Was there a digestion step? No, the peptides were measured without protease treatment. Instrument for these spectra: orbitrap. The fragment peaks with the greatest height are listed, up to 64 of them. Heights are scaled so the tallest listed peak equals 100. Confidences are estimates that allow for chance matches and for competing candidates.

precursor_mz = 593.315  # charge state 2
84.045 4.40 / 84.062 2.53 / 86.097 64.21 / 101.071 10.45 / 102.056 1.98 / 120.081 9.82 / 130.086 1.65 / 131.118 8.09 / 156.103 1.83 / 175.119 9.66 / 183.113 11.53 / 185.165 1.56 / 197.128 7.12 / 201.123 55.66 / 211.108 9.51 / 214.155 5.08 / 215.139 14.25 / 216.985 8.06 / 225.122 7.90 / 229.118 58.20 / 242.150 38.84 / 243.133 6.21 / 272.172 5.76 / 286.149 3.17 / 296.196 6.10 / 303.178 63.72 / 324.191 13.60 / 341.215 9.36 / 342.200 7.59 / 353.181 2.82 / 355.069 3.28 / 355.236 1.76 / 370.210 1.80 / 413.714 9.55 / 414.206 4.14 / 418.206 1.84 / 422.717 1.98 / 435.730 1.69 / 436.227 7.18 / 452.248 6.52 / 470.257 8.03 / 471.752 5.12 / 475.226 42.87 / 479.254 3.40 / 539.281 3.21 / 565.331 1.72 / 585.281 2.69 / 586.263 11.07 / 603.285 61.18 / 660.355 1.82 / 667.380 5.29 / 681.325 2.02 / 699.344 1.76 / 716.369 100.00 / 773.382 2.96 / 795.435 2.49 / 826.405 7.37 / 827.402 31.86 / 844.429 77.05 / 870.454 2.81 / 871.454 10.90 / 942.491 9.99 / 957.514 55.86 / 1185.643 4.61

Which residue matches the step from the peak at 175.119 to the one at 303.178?
The spacing of 128.059 matches glutamine (Q), whose residue mass is 128.059.

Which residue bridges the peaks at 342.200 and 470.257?
Spacing 128.057 -> glutamine (Q), residue mass 128.059.

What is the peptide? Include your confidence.
- EVIQLQGDQR (99%)

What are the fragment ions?
175.12 y(1); 303.18 y(2); 418.21 y(3); 475.23 y(4); 603.29 y(5); 716.37 y(6); 844.43 y(7); 422.72 y(7)(2+); 957.51 y(8); 479.25 y(8)(2+); 229.12 b(2); 342.20 b(3); 470.26 b(4); 286.15 y(2)-NH3; 586.26 y(5)-NH3; 699.34 y(6)-NH3; 827.40 y(7)-NH3; 413.71 y(7)-H2O(2+); 414.21 y(7)-NH3(2+); 211.11 b(2)-H2O; 324.19 b(3)-H2O; 452.25 b(4)-H2O; 565.33 b(5)-H2O; 102.06 a(1); 201.12 a(2); 214.16 int. IQ-CO; 242.15 int. IQ; 355.24 int. IQL; 370.21 int. QLQ; 84.05 E-H2O immonium; 86.10 L/I immonium; 101.07 Q immonium

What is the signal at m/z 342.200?
Assignment for m/z 342.200: b(3), i.e. the first 3 residues (EVI), charge 1+.